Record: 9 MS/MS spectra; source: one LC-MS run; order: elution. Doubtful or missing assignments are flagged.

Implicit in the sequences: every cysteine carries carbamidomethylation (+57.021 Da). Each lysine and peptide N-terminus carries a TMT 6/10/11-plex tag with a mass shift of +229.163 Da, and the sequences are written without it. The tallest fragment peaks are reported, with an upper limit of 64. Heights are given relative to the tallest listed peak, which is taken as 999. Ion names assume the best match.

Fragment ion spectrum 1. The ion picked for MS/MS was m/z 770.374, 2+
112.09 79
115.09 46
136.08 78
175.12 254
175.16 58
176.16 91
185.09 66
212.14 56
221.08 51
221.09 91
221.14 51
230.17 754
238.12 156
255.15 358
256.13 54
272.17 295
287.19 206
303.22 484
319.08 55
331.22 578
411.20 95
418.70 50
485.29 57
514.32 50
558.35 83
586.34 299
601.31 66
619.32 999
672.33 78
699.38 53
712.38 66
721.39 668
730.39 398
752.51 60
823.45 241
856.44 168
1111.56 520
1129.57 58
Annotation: [(619.32, "y5"), (230.17, "intact tag"), (721.39, "parent-H3PO4++"), (331.22, "b1"), (1111.56, "y11-H3PO4"), (303.22, "a1"), (255.15, "y2-NH3"), (586.34, "b4"), (272.17, "y2"), (175.12, "y1"), (823.45, "b7-H3PO4"), (856.44, "y8-H3PO4"), (238.12, "internal-PGT-H2O"), (558.35, "a4"), (112.09, "R-NH3 immonium"), (136.08, "Y immonium"), (601.31, "y5-H2O"), (185.09, "internal-PS"), (485.29, "b3"), (256.13, "internal-PGT")]
Assignment: TPGTPGT(ph)PSYPR (firm, 99%)
PTMs: phosphorylation on T7

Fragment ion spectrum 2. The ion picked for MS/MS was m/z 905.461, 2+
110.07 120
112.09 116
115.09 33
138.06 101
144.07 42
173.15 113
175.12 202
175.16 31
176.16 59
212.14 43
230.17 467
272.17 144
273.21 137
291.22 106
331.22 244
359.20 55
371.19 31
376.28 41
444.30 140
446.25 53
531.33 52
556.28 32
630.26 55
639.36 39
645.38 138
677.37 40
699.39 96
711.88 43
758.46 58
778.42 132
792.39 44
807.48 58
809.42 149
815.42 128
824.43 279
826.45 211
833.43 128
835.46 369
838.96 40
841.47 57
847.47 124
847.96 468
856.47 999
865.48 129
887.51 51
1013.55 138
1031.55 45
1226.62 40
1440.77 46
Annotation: [(856.47, "parent-H3PO4++"), (230.17, "intact tag"), (331.22, "b1"), (175.12, "y1"), (272.17, "y2"), (444.30, "b2"), (645.38, "b4"), (1013.55, "b8-H3PO4"), (112.09, "R-NH3 immonium"), (699.39, "y6"), (758.46, "b5"), (359.20, "y3"), (531.33, "b3"), (887.51, "b6"), (1440.77, "b12-H3PO4"), (677.37, "b11-H3PO4++")]
Assignment: TISNLEGS(ph)PSRSPR (fair, 70%) / TISNLEGSPS(ph)RSPR (speculative, 25%)

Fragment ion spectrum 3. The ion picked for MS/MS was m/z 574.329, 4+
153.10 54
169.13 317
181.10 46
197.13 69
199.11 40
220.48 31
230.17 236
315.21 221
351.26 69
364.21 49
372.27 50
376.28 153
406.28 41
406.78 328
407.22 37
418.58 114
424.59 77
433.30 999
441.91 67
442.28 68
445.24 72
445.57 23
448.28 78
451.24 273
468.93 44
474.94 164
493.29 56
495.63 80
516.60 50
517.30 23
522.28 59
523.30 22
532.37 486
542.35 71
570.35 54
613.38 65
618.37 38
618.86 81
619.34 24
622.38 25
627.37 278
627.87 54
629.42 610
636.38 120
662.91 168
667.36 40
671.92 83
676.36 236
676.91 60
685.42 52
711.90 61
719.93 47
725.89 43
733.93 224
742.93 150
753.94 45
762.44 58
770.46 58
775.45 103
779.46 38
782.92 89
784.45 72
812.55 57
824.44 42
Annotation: [(433.30, "y2"), (629.42, "y4"), (532.37, "y3"), (406.78, "b3-H3PO4++"), (169.13, "internal-PV-CO"), (627.37, "b7-H3PO4++"), (451.24, "b7+++"), (676.36, "b7++"), (230.17, "intact tag"), (733.93, "b9-H3PO4++"), (315.21, "y4++"), (376.28, "y1"), (782.92, "b9++"), (784.45, "b10-H3PO4++"), (197.13, "internal-PV"), (676.91, "b8-H3PO4++"), (522.28, "b9+++"), (812.55, "b3-H3PO4"), (570.35, "b6-H3PO4++"), (372.27, "b2++"), (181.10, "internal-PT-H2O"), (725.89, "b8++"), (824.44, "b10-H2O++"), (667.36, "b7-H2O++"), (199.11, "internal-PT"), (619.34, "b6++")]
Assignment: KRS(ph)PTENVNTPVGK (firm, 98%)
PTMs: phosphorylation on S3

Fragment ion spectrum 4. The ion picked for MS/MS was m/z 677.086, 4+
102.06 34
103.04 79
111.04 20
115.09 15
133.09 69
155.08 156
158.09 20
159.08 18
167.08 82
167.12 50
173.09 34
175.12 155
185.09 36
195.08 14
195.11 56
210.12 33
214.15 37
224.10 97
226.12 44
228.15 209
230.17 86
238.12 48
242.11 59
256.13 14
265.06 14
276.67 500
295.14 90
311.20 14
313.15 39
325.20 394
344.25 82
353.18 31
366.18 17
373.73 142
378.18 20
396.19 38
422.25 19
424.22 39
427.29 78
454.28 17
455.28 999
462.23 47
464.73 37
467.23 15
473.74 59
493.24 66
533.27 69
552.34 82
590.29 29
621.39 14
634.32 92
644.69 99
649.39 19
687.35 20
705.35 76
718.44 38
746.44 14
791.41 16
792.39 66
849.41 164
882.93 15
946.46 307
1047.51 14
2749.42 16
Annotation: [(455.28, "b2"), (946.46, "y10"), (849.41, "y9"), (155.08, "internal-PG"), (175.12, "y1"), (224.10, "internal-SPG-H2O"), (634.32, "y6"), (230.17, "intact tag"), (552.34, "b3"), (167.08, "internal-SP-H2O"), (427.29, "a2"), (705.35, "y7"), (533.27, "y5"), (792.39, "y8"), (473.74, "y10++"), (242.11, "internal-SPG"), (195.11, "internal-PP"), (167.12, "internal-PP-CO"), (238.12, "internal-ASP-H2O"), (462.23, "y4"), (226.12, "internal-QP"), (313.15, "internal-ASPG"), (424.22, "internal-PGATP"), (718.44, "a5"), (464.73, "y10-H2O++"), (185.09, "internal-SP"), (173.09, "internal-AT"), (102.06, "E immonium"), (353.18, "y7++"), (158.09, "y1-NH3"), (687.35, "y7-H2O"), (649.39, "b4"), (159.08, "internal-AS"), (882.93, "y20-H3PO4++"), (1047.51, "y11"), (256.13, "internal-ASP"), (746.44, "b5"), (621.39, "a4"), (265.06, "internal-PS(ph)")]
Assignment: PQPPPPPPS(ph)AASPGATPGSATASAER (good, 90%)
PTMs: phosphorylation on S9

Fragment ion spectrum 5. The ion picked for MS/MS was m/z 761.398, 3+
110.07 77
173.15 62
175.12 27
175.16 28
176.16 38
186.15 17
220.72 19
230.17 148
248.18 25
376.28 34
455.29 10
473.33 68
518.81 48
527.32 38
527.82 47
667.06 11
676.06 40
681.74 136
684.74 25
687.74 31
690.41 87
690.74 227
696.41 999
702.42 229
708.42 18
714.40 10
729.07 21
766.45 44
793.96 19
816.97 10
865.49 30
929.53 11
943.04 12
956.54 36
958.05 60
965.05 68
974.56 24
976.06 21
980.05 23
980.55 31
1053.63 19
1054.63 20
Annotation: [(230.17, "intact tag"), (473.33, "y2"), (518.81, "y7-NH3++"), (527.82, "y7++ iso1"), (527.32, "y7++"), (376.28, "y1"), (1054.63, "y7 iso1"), (1053.63, "y7"), (455.29, "b2-H2O")]
Assignment: SRT(ph)PSLPT(ph)PPTREPK (speculative, 15%) / S(ph)RTPSLPT(ph)PPTREPK (speculative, 10%) / S(ph)RT(ph)PSLPTPPTREPK (speculative, 10%) / SRTPS(ph)LPT(ph)PPTREPK (speculative, 10%) / something unlisted (tentative, 55%)

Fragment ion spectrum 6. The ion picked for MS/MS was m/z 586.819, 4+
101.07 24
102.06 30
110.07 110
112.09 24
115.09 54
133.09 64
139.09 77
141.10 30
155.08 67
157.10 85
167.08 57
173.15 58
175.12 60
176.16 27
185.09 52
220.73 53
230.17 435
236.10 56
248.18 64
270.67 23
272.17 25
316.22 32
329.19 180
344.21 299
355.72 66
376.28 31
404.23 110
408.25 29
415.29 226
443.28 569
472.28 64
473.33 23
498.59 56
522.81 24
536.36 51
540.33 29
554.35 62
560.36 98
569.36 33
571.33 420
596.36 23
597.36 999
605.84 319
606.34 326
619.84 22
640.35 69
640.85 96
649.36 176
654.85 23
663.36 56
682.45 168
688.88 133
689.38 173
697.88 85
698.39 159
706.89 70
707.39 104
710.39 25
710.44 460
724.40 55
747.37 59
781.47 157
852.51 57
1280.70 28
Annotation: [(597.36, "b4"), (443.28, "b2"), (710.44, "b5"), (230.17, "intact tag"), (571.33, "y8++"), (606.34, "y9-H3PO4++ iso1"), (605.84, "y9-H3PO4++"), (344.21, "b1"), (415.29, "a2"), (329.19, "y3"), (649.36, "y10-H3PO4++"), (682.45, "a5"), (781.47, "b6"), (697.88, "y11-H3PO4++"), (157.10, "internal-PS-CO"), (155.08, "internal-PG"), (472.28, "y6++"), (175.12, "y1"), (167.08, "internal-PS-H2O"), (852.51, "b7"), (185.09, "internal-PS"), (569.36, "a4"), (316.22, "a1"), (102.06, "E immonium"), (540.33, "b3"), (408.25, "y5++"), (272.17, "y2"), (522.81, "y7++"), (101.07, "Q immonium"), (112.09, "R-NH3 immonium")]
Assignment: NVPGLAAPSS(ph)PTQKEGPR (firm, 98%)
PTMs: phosphorylation on S10

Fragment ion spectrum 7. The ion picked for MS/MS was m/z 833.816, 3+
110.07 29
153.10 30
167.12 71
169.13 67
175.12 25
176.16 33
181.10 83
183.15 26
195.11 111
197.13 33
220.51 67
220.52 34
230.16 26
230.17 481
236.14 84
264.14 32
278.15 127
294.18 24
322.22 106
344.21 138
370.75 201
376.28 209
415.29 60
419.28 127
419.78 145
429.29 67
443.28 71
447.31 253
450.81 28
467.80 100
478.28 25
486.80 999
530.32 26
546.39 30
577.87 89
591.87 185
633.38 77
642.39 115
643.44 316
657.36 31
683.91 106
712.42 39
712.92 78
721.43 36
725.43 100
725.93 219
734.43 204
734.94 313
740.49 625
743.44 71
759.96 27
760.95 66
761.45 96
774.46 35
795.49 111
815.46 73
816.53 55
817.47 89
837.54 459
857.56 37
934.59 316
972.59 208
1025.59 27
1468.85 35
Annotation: [(486.80, "b5++"), (740.49, "y5"), (230.17, "intact tag"), (837.54, "y6"), (643.44, "y4"), (934.59, "y7"), (734.94, "b10-H3PO4++ iso1"), (447.31, "y2"), (376.28, "y1"), (972.59, "b5"), (734.43, "b10-H3PO4++"), (370.75, "y5++"), (591.87, "b7++"), (344.21, "b1"), (419.28, "y6++"), (642.39, "b8++"), (195.11, "internal-PP"), (322.22, "y4++"), (683.91, "b9-H3PO4++"), (467.80, "y7++"), (633.38, "b8-H2O++"), (167.12, "internal-PP-CO"), (443.28, "b2"), (429.29, "b4++"), (169.13, "internal-PV-CO"), (415.29, "a2"), (857.56, "b4"), (197.13, "internal-PV"), (546.39, "y3"), (530.32, "internal-GKD"), (478.28, "b5-NH3++"), (294.18, "internal-PPV")]
Assignment: NVGKDPLTT(ph)TPPPPVAK (tentative, 40%) / NVGKDPLT(ph)TTPPPPVAK (tentative, 40%) / NVGKDPLTTT(ph)PPPPVAK (speculative, 15%)

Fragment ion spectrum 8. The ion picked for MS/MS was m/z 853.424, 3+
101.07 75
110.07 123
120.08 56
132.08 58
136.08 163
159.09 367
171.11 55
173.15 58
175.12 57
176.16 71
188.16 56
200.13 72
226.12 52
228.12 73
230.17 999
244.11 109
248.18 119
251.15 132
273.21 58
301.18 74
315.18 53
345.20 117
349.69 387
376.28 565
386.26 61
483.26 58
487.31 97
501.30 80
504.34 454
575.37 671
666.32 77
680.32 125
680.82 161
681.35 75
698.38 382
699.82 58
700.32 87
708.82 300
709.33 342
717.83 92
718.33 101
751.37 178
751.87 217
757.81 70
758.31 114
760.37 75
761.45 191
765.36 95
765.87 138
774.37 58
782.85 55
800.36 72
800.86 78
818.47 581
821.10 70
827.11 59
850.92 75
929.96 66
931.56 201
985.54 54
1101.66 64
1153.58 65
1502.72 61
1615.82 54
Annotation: [(230.17, "intact tag"), (575.37, "y3"), (818.47, "y5"), (376.28, "y1"), (504.34, "y2"), (349.69, "b4-H3PO4++"), (698.38, "b4-H3PO4"), (159.09, "W immonium"), (709.33, "b11-H3PO4++ iso1"), (708.82, "b11-H3PO4++"), (931.56, "y6"), (761.45, "y4"), (680.82, "b10-H3PO4++ iso1"), (765.87, "b12-H3PO4++ iso1"), (251.15, "b2++"), (680.32, "b10-H3PO4++"), (345.20, "b1"), (758.31, "b11++ iso1"), (244.11, "internal-GW"), (487.31, "y2-NH3"), (765.36, "b12-H3PO4++"), (501.30, "b2"), (101.07, "Q immonium"), (757.81, "b11++"), (1101.66, "y8"), (171.11, "internal-GL"), (315.18, "b3++")]
Assignment: DRQS(ph)PSTCSEGLLGWAQK (firm, 98%)
PTMs: phosphorylation on S4

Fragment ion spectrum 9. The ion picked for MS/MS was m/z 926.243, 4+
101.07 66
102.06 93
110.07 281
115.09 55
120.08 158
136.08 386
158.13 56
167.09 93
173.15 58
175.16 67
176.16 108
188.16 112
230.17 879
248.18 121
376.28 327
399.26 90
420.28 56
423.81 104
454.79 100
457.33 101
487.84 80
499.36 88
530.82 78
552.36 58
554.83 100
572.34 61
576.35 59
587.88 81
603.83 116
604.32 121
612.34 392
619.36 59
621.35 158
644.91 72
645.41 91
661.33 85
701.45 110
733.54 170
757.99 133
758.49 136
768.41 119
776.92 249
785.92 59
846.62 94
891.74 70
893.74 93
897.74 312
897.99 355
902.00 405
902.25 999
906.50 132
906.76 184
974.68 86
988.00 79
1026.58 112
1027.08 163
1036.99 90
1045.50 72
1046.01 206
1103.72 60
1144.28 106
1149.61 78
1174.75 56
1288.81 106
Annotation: [(230.17, "intact tag"), (612.34, "b9-H3PO4++"), (136.08, "Y immonium"), (376.28, "y1"), (776.92, "b12-H3PO4++"), (733.54, "y2"), (1027.08, "y14++ iso1"), (758.49, "y9++ iso1"), (757.99, "y9++"), (1026.58, "y14++"), (701.45, "y8++"), (1288.81, "y7"), (423.81, "y3++"), (554.83, "b8-H3PO4++"), (454.79, "b6-H3PO4++"), (846.62, "y3"), (102.06, "E immonium"), (645.41, "y7++ iso1"), (499.36, "b2"), (974.68, "y4"), (661.33, "b9++"), (587.88, "y6++"), (487.84, "y4++"), (988.00, "b16-H3PO4++"), (644.91, "y7++"), (1045.50, "b17-H3PO4++"), (101.07, "Q immonium"), (1103.72, "y5"), (552.36, "y5++"), (1174.75, "y6"), (420.28, "b5++")]
Assignment: LRPSRS(ph)AEDLTDGSYDDILNAEQLKK (good, 85%) / LRPS(ph)RSAEDLTDGSYDDILNAEQLKK (speculative, 10%)
PTMs: phosphorylation on S6

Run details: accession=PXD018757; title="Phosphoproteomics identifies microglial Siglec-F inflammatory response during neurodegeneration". The sample originates from Mus musculus. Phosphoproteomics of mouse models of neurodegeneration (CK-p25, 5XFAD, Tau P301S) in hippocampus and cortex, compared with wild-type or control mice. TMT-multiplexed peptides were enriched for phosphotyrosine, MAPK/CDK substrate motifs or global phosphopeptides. Experimental condition: method: TMT labelled, phosphopeptide enrichment, LC-MS/MS. Digestion protease: trypsin. Fragmentation mode: HCD.